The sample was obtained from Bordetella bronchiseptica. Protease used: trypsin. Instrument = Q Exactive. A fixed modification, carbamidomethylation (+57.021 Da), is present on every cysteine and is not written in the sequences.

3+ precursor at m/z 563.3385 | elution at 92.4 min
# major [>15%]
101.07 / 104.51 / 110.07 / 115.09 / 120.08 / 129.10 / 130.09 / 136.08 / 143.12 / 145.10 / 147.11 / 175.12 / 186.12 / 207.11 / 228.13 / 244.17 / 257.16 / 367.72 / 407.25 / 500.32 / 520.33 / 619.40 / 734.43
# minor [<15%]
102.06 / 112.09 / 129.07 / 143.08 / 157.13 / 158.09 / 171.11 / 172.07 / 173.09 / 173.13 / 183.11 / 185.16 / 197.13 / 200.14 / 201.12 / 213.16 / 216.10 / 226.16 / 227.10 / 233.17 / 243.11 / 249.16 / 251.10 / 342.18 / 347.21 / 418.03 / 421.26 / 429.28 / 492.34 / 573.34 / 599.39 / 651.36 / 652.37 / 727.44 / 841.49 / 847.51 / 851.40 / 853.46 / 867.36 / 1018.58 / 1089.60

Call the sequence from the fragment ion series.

Neutral mass 1686.994 Da (precursor m/z 563.3385, 3+).

Stepping through the y ions from the C-terminus, beginning from water plus a proton (19.018):
y1 147.11: +128.09 = K
y2 244.17: +97.06 = P
y4 429.28: +185.11 = a gap consistent with G + K
y5 500.32: +71.04 = A
y6 599.39: +99.07 = V
y 727.44: +128.05 = a gap consistent with Q, or A + G
y 841.49: +114.05 = N
Mass difference, last y ion to MH+: 846.51 = a gap of unknown composition

We read the b series from the N-terminus, starting from a proton (1.007):
b 407.25: +406.24 = a gap of unknown composition
b 520.33: +113.08 = L/I
b 619.40: +99.07 = V
b 734.43: +115.03 = D
b 847.51: +113.08 = L/I
b 1018.58: +171.07 = a gap consistent with G + N

Joining the ladders at b 1018.58 and y 727.44: 57.01 = G
Joining the ladders at b 1018.58 and y 599.39: 71.04 = A

Sequence with mass gaps: [406.24 Da]LVDLNGAVA[185.11 Da]PK. Each L may be isoleucine.

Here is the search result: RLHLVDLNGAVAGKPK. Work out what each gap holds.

- RLH: calculated 406.244, observed 406.24
- GK: calculated 185.116, observed 185.11
Whole peptide: calculated 1686.989 Da, measured 1686.994.

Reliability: 0.99
Peak annotations: {"147.11": "y1", "244.17": "y2", "429.28": "y4", "500.32": "y5", "599.39": "y6", "727.44": "y8", "841.49": "y9", "407.25": "b3", "520.33": "b4", "619.40": "b5", "734.43": "b6", "367.72": "b6++", "847.51": "b7", "1018.58": "b9", "129.10": "y1-H2O", "130.09": "y1-NH3", "226.16": "y2-H2O", "492.34": "a4", "228.13": "internal-GAV", "243.11": "internal-NGA", "257.16": "internal-AGK", "342.18": "internal-NGAV", "110.07": "immonium H", "112.09": "immonium R-NH3"}